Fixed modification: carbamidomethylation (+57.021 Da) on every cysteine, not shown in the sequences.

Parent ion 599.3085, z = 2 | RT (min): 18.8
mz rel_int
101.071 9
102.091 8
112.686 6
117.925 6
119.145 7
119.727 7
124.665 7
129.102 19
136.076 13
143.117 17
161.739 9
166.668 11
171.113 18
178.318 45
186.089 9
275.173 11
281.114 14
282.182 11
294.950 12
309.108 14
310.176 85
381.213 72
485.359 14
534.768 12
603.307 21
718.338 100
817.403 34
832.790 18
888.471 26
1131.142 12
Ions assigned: 275.17: y2 +QK, 603.31: y5 +AEQ, 718.34: y6 +D, 817.40: y7 +V, 310.18: b3 +[-17.0265]-QVV, 381.21: b4 +A, 129.10: y1-H2O, 282.18: a3, 143.12: internal VA-CO, 171.11: internal VA, 101.07: Imm-Q
Call: [-17.0265]-QVVAVDAEQQK, 99%
Molecular formula: C51H84N14O19 | Monoisotopic mass: 1196.6037 Da | Matched intensity: 61% | Backbone bonds with an ion: 5 of 10

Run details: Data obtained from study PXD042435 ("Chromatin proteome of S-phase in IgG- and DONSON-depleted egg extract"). The sample derives from Xenopus laevis. Recorded for this sample: material: egg extract replicating chromatin; fraction: band 02. Enzymatic digestion was performed using trypsin. Instrument: Orbitrap Fusion Lumos.